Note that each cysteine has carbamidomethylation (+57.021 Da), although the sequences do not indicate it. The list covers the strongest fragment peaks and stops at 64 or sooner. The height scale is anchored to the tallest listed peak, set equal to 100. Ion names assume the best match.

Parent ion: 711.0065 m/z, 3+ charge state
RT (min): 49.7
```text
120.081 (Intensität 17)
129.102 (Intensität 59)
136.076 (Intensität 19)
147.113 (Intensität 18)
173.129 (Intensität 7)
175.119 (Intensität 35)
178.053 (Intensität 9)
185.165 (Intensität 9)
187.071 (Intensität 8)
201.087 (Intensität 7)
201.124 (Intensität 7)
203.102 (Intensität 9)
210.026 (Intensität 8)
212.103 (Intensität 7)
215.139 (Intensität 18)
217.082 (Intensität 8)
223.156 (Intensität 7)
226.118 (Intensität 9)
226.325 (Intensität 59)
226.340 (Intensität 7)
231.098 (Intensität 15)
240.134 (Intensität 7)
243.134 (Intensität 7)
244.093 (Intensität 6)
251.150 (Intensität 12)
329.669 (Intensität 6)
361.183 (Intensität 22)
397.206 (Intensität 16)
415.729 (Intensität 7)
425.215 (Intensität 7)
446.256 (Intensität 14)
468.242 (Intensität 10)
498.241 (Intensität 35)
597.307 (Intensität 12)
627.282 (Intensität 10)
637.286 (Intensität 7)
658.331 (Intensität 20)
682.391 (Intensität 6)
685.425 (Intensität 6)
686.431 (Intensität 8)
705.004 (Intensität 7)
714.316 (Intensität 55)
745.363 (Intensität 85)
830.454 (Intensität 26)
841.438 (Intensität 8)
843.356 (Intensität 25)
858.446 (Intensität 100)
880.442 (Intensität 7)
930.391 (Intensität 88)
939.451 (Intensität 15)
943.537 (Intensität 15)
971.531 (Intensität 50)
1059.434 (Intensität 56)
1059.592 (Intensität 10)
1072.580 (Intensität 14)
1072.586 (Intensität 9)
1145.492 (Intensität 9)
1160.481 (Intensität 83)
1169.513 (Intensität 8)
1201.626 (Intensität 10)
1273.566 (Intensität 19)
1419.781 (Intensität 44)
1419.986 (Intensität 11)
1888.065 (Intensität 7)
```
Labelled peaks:
m/z 175.119: y1
m/z 361.183: y3
m/z 498.241: y4
m/z 627.282: y5
m/z 714.316: y6
m/z 843.356: y7
m/z 930.391: y8
m/z 1059.434: y9
m/z 1160.481: y10
m/z 1273.566: y11
m/z 637.286: y11²⁺
m/z 658.331: b5
m/z 329.669: b5²⁺
m/z 745.363: b6
m/z 858.446: b7
m/z 971.531: b8
m/z 1072.580: b9
m/z 1201.626: b10
m/z 830.454: a7
m/z 943.537: a8
m/z 705.004: parent-H2O³⁺
m/z 173.129: int SL-CO
m/z 187.071: int GE
m/z 201.124: int SL
m/z 203.102: int TE-CO
m/z 215.139: int LT
m/z 217.082: int ES
m/z 231.098: int TE
m/z 120.081: imm. F
Putative peptide: RPEFQSLLTESESEHGER, probability 0.99
Theoretical neutral mass: 2129.9978 Da
Share of listed intensity explained: 65%
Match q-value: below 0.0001
Measured neutral mass: 2129.998 Da
Order not fixed by the main ion series: R1-Q5, G16-E17

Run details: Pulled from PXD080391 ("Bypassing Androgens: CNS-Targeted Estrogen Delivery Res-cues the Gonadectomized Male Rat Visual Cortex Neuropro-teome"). In terms of species, the sample is from Rattus norvegicus. The sample: strain: Brown Norway; material: visual cortex. Protein cleavage by trypsin. Instrument used: Orbitrap Exploris 480.